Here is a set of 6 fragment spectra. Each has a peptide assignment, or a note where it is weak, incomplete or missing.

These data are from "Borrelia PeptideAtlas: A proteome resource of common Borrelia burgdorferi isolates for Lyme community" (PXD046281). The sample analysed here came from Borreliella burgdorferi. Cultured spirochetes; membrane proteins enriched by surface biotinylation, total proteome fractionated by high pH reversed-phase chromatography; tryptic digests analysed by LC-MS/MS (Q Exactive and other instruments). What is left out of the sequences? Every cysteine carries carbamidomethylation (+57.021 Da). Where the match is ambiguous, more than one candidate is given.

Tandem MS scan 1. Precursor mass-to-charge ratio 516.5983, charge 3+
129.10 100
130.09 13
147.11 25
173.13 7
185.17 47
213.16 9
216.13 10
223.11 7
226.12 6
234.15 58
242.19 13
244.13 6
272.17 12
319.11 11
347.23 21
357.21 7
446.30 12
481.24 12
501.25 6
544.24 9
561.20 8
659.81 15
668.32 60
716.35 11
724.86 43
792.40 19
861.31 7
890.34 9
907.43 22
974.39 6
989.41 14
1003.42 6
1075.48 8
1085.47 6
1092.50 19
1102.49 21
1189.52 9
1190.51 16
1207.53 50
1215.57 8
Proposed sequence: unidentified

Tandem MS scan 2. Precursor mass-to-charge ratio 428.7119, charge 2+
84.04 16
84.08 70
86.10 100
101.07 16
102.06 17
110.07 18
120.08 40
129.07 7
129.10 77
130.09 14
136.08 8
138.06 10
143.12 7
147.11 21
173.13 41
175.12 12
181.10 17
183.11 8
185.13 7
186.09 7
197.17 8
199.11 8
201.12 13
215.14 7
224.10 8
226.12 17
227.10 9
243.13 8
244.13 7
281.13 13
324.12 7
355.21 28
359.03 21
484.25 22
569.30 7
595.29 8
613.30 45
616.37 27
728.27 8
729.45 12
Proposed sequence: unidentified

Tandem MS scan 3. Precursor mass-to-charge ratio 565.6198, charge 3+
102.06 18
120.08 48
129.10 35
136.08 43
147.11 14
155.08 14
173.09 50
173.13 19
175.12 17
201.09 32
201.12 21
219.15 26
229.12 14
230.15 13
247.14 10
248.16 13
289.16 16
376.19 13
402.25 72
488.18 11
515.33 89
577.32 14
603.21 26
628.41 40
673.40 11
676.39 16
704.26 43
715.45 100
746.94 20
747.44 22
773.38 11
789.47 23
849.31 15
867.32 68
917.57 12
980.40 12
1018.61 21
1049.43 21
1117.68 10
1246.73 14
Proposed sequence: unknown

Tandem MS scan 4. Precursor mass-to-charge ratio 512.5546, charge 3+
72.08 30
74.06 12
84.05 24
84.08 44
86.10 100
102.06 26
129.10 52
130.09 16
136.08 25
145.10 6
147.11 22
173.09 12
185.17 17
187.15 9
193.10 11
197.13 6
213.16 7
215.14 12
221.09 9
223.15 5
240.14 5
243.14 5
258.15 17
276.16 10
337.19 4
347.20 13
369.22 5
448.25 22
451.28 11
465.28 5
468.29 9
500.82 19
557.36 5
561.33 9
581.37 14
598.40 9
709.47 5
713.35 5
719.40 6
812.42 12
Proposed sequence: no peptide assigned

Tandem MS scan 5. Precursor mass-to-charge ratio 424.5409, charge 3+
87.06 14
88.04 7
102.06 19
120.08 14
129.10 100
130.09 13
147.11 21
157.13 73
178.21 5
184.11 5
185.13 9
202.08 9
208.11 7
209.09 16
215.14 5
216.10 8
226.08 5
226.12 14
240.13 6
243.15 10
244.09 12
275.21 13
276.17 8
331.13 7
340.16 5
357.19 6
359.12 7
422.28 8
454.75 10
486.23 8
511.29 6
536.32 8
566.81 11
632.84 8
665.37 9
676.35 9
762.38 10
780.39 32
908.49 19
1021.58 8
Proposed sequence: no reliable match

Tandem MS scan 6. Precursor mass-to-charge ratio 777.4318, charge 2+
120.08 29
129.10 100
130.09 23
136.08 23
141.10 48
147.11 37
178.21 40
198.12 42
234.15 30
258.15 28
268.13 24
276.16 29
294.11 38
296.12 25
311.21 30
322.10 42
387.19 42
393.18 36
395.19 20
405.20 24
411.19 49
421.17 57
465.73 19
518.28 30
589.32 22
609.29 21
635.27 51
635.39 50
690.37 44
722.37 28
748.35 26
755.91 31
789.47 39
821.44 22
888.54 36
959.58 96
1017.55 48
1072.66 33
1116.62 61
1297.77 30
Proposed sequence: no reliable match